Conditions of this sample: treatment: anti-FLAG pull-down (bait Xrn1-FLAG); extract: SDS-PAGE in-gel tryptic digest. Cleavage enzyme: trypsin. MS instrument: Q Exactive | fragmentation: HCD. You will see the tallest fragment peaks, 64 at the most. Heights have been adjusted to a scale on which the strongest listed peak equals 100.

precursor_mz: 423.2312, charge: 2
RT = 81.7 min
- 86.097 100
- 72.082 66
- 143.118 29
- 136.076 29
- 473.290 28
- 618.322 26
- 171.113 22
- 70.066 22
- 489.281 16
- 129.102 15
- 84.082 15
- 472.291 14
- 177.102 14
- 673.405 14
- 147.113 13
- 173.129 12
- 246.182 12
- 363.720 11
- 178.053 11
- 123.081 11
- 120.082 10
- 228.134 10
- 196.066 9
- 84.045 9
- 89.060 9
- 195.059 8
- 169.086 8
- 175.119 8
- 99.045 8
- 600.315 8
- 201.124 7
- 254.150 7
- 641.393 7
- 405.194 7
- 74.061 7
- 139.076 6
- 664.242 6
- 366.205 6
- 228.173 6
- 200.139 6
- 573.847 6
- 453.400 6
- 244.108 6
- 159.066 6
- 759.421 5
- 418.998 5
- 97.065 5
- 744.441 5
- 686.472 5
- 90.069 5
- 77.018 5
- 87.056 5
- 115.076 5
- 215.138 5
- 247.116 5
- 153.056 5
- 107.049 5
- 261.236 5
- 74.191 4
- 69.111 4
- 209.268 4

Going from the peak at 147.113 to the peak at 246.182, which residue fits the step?
A residue mass of 99.068, that of valine (V), matches the observed gap of 99.069.

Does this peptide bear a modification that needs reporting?
No modifications to list.

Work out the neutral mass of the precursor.
844.448 Da, found by subtracting 1.00728 from the m/z and multiplying the difference by 2.

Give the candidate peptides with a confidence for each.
{"GGLEGWVK": 0.98}

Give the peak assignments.
- imm(V), 72.08
- imm(E-18), 84.05
- imm(K-17), 84.08
- imm(L/I), 86.10
- a2, 87.06
- y1-18, 129.10
- y1, 147.11
- a3, 200.14
- b3, 228.13
- y2, 246.18
- y6^2+, 366.21
- y4, 489.28
- y5-18, 600.32
- y5, 618.32

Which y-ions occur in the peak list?
y1, y2, y4, y5 and y6.

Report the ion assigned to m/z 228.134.
The peak at m/z 228.134 is the ion b3, which here means the first 3 residues (GGL), charge 1+.

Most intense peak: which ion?
The ion imm(L/I) accounts for m/z 86.097: the immonium ion of leucine or isoleucine.